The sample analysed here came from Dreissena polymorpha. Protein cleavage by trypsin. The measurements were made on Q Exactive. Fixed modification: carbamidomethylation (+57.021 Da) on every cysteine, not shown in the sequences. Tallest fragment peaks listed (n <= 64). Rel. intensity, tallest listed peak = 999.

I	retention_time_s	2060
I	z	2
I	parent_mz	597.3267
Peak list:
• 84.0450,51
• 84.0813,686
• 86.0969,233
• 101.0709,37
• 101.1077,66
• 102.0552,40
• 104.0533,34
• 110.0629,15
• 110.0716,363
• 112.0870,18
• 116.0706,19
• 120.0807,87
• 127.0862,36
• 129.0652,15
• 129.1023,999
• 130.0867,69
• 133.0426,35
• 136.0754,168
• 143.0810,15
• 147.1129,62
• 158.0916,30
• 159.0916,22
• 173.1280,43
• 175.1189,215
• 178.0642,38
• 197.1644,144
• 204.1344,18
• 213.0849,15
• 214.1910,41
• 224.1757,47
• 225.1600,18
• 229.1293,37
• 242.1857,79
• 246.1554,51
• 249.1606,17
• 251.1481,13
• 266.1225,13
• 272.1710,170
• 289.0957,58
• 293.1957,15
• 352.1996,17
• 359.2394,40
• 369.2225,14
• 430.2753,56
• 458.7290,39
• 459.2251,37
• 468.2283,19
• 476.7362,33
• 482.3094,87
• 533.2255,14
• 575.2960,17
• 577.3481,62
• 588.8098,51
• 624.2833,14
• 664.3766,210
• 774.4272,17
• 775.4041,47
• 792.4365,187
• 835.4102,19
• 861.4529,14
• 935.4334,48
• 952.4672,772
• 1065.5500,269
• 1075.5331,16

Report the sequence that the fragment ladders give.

The precursor at m/z 597.3267, charge 2+, has a neutral mass of 1192.639 Da.

We read the y series from the C-terminus, starting from water plus a proton (19.018):
y1 175.1189: +156.1011 = R
y2 246.1554: +71.0365 = A
y3 359.2394: +113.0840 = L/I
y4 430.2753: +71.0359 = A
y5 577.3481: +147.0728 = F
y6 664.3766: +87.0285 = S
y7 792.4365: +128.0599 = Q
y8 952.4672: +160.0307 = C(+57.02)
y9 1065.5500: +113.0828 = L/I
Mass difference, last y ion to MH+: 128.10 = K

Starting from a proton (1.007), the b series reads from the N-terminus:
b2 242.1857: +241.1784 = a gap (could be K + L/I, in either order)
b? 835.4102: +593.2245 = a stretch that the mass alone does not identify
Gap from the last b ion to MH+ - H2O: 340.23 = a stretch that the mass alone does not identify

The matched sequence, KICQSFAIAR, has a theoretical mass of 1192.639 Da. The masses do not tell L from I, so that choice is not read from the ladders.

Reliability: confident, 99%
Peak assignments:
84.0450: Q-NH3 immonium
84.0813: K-NH3 immonium
86.0969: L/I immonium
101.0709: Q immonium
101.1077: a1
112.0870: R-NH3 immonium
120.0807: F immonium
133.0426: C(cam) immonium
158.0916: y1-NH3
175.1189: y1
214.1910: a2
224.1757: b2-H2O
225.1600: b2-NH3
229.1293: y2-NH3
242.1857: b2
246.1554: y2
289.0957: int. CQ
359.2394: y3
430.2753: y4
476.7362: y8^2
577.3481: y5
588.8098: prec-NH3^2
664.3766: y6
774.4272: y7-H2O
775.4041: y7-NH3
792.4365: y7
835.4102: b7
935.4334: y8-NH3
952.4672: y8
1065.5500: y9